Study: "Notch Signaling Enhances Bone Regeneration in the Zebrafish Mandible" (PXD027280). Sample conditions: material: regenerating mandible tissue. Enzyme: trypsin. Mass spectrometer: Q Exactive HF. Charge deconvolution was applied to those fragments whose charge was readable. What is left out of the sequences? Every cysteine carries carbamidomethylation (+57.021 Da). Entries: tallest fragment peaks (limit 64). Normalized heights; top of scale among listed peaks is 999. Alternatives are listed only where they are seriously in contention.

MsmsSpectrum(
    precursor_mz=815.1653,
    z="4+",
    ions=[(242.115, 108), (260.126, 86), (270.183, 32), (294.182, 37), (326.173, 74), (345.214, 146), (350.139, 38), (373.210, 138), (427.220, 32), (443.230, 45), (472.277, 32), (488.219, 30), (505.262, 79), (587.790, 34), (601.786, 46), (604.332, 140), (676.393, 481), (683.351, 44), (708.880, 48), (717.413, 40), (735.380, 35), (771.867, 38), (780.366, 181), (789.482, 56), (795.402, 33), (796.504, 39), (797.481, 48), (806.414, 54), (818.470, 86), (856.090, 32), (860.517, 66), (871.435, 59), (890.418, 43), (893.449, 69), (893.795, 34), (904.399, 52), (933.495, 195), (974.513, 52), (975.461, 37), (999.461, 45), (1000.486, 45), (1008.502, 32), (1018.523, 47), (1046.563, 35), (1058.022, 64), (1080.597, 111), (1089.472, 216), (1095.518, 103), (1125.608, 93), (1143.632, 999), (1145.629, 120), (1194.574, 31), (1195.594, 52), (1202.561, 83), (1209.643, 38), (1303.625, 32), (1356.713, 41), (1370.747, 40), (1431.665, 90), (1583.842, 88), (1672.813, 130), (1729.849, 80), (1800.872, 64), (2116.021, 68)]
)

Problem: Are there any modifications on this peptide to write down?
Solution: No, nothing to report.

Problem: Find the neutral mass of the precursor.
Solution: The m/z less the proton mass (1.00728), all multiplied by 4, is 3256.632 Da.

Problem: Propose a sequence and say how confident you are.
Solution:
- HTHVQDGEAGGITQQIGATNVPLDTIVEQTK (prob. 0.99)

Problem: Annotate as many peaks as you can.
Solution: 326.173 internal-PLD, 427.220 internal-PLDT, 488.219 b9++, 505.262 y4, 601.786 b12++, 604.332 y5, 717.413 y6, 771.867 b15-NH3++, 780.366 b15++, 818.470 y7, 904.399 b8, 933.495 y8, 1008.502 b20++, 1046.563 y9, 1058.022 b21++, 1089.472 b11, 1125.608 y10-H2O, 1143.632 y10, 1202.561 b12, 1303.625 b13, 1431.665 b14, 1672.813 b16, 1729.849 b17, 1800.872 b18